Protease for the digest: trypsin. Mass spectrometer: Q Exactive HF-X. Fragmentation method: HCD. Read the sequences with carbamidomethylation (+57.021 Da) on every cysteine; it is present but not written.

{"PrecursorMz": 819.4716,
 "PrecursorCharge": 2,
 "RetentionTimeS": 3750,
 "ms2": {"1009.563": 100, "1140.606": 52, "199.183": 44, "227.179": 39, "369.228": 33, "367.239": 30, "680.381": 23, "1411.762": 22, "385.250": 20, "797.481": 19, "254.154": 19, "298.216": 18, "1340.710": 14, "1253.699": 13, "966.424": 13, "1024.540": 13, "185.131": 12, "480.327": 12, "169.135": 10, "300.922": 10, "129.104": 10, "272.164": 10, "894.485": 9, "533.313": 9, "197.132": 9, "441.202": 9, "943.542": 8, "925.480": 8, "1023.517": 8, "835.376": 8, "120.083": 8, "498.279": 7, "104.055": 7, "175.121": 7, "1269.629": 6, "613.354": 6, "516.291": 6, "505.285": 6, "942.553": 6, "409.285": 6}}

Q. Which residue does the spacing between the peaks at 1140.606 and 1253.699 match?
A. Here the gap is 113.093, a match for leucine or isoleucine (L/I) with its residue mass of 113.084.

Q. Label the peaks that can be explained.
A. 175.12 [y1], 369.23 [y3], 613.35 [y5], 797.48 [y7], 1009.56 [y9], 505.29 [y9²⁺], 1140.61 [y10], 1253.70 [y11], 1411.76 [y13], 227.18 [b2], 298.22 [b3], 385.25 [b4], 367.24 [b4-H2O], 480.33 [b5-H2O], 894.49 [b9-H2O], 199.18 [a2], 185.13 [internal IA], 254.15 [internal IAS-H2O], 272.16 [internal IAS], 104.06 [immonium M]

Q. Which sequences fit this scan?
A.
  LIASIMPDALMLPPR	high, 99%

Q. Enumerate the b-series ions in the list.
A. b2, b3 and b4.

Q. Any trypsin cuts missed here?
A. No, none.

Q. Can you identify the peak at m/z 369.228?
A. m/z 369.228 corresponds to y3, i.e. the last 3 residues (PPR), charge 1+.